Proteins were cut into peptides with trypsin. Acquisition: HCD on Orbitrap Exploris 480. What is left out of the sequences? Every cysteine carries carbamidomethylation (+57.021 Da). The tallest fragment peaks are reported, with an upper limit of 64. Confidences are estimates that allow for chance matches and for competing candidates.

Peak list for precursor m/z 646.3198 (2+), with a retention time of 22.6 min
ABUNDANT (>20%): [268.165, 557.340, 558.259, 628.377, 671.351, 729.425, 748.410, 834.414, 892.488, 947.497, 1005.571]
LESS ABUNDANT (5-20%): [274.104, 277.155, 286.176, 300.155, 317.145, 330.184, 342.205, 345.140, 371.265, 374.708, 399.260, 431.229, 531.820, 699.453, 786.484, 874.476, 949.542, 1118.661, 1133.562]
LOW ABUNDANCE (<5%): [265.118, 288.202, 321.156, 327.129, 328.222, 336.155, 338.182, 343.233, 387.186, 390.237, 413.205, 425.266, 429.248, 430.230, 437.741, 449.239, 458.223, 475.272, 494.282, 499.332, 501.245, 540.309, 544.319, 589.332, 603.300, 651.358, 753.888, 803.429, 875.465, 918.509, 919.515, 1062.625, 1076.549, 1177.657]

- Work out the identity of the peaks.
  y(6) 834.414
y(5) 671.351
y(7) 947.497
y(9) 1133.562
b(4) 345.140
internal SGE 274.104
internal GEL 300.155
a(4) 317.145
internal SGEL 387.186
y(2) 338.182
b(5) 458.223
y(8) 1076.549
y(3) 501.245
b(4)-H2O 327.129
a(5) 430.230
y(2)-NH3 321.156
internal LYL 390.237

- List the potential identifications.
  ASGELYLGYYR (almost certain, 99%)
Another precursor seems to contribute: ATILYTAPTAIR/2 at m/z 645.87, with b(3) 286.176, y(2) 288.202, b(4) 399.260, y(5) 557.340, y(6) 628.377, y(7) 729.425, y(8) 892.488, y(9) 1005.571, y(10) 1118.661